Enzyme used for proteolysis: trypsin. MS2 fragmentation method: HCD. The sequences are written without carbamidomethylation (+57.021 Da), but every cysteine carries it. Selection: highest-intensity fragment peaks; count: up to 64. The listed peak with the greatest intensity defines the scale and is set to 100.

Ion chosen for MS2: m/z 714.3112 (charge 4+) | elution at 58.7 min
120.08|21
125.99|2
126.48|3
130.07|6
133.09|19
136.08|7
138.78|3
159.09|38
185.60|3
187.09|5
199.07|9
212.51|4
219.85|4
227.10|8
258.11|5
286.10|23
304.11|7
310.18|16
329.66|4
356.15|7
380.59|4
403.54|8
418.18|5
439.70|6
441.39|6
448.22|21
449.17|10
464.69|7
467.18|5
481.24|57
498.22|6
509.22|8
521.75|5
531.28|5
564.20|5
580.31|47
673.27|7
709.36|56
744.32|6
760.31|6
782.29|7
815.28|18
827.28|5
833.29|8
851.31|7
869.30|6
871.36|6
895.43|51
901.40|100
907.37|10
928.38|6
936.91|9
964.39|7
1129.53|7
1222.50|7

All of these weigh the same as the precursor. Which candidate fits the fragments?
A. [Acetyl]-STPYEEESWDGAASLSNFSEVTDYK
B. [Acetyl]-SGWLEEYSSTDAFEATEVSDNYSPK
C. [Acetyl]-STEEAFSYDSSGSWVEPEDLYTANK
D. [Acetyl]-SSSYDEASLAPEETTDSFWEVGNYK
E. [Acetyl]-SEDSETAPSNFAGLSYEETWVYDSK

The answer is [Acetyl]-SSSYDEASLAPEETTDSFWEVGNYK, option D. Matched fragment ions of the b and y series: 1 for A, 2 for B, 0 for C, 14 for D and 0 for E.

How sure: 99%
Annotation:
120.08 → F immonium
136.08 → Y immonium
159.09 → W immonium
199.07 → b2-H2O
227.10 → internal PE
286.10 → b3-H2O
304.11 → b3
310.18 → y2
356.15 → internal PEE
439.70 → y7-NH3^2
448.22 → y7^2
449.17 → b4-H2O
467.18 → b4
481.24 → y4
521.75 → y8^2
564.20 → b5-H2O
580.31 → y5
709.36 → y6
782.29 → b7
851.31 → b8-H2O
869.30 → b8
895.43 → y7
901.40 → y15^2
936.91 → y16^2
964.39 → b9-H2O
1129.53 → y9